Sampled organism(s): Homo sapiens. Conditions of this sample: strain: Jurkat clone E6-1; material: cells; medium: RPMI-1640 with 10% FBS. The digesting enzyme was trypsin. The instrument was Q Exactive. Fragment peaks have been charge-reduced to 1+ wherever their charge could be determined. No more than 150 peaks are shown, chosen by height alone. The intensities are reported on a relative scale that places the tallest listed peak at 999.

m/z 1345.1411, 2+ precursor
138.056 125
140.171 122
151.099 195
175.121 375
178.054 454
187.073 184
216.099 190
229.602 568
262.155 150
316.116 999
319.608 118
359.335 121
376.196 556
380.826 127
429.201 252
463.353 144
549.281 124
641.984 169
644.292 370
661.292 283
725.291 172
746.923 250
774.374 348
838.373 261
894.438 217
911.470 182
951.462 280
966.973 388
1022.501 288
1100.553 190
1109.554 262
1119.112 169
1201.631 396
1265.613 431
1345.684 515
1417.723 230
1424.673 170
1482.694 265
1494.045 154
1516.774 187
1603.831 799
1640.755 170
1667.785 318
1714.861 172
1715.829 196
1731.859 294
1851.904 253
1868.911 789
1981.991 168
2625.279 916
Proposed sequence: DAEISQIHQSVTDTNVILSM(ox)DNSR
Estimated probability: 0.99
Molecular formula: C109H181N33O44S
Error: +0.6 ppm
Share of listed intensity explained: 53%
From protein: Keratin, type II cytoskeletal 2 epidermal (KRT2, P35908)
Protein positions: 318-341
Measured neutral mass: 2688.268 Da
Order not fixed by the main ion series: D1-A2, S5-Q6, S10-D13, T14-V16, S19-D21
Assignments: {"175.121": "y1", "262.155": "y2", "376.196": "y3", "725.291": "y6", "838.373": "y7", "951.462": "y8", "1265.613": "y11", "1667.785": "y15", "966.973": "y17(2+)", "187.073": "b2", "316.116": "b3", "429.201": "b4", "644.292": "b6", "894.438": "b8", "1022.501": "b9", "1424.673": "b13", "1851.904": "b17", "661.292": "y6-CH4SO", "774.374": "y7-CH4SO", "1201.631": "y11-CH4SO", "1516.774": "y14-CH4SO", "1731.859": "y16-CH4SO", "1868.911": "y17-CH4SO"}